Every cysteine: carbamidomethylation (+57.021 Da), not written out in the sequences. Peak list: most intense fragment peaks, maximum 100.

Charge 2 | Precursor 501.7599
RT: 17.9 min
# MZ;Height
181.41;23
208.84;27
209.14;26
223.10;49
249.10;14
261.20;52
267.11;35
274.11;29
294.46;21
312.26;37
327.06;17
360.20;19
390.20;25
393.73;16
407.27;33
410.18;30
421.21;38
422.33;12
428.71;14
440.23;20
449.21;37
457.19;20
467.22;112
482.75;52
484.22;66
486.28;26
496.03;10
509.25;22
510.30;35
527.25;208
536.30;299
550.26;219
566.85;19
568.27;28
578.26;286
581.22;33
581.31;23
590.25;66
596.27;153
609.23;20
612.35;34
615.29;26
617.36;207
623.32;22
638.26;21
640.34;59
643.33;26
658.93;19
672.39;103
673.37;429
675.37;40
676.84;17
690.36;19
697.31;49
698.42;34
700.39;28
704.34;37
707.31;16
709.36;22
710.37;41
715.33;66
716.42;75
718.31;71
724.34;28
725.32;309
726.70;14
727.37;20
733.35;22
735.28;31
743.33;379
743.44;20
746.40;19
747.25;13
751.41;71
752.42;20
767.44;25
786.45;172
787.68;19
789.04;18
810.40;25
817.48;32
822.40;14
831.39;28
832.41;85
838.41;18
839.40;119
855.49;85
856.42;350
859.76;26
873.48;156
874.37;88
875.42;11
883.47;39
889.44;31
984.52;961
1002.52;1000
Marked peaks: int. EFL at 390.20 | y6^2+ at 393.73 | y3 at 407.27 | b7^2+ at 428.71 | b4-H2O at 449.21 | b4 at 467.22 | y4 at 536.30 | b5-H2O at 578.26 | b5 at 596.27 | y5 at 673.37 | b6-H2O at 725.32 | b6 at 743.33 | y6 at 786.45 | b7-H2O at 838.41 | y7-H2O at 855.49 | b7 at 856.42 | y7 at 873.48 | p at 1002.52
Top candidate: ESLHEFLK
How sure: very high
PTMs: none
Formula: C46H71N11O14
Calculated monoisotopic mass: 1001.5182 Da
Error: -12.9 ppm
Backbone bonds with an ion: 7 of 7
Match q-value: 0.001
From protein: D-isomer specific 2-hydroxyacid dehydrogenase NAD-binding domain-containing protein (PDIGIT_LOCUS1772, A0A9W4U5I2)
Residues: 233-240
Taxon: Periconia digitata
Measured neutral mass: 1001.505 Da
Order taken from the database: none

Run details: Sampled organism(s): Periconia digitata. Conditions of this sample: strain: Y3 (CNCM I-4278); material: mycelium. Proteins were proteolysed with trypsin. Instrument = timsTOF Pro.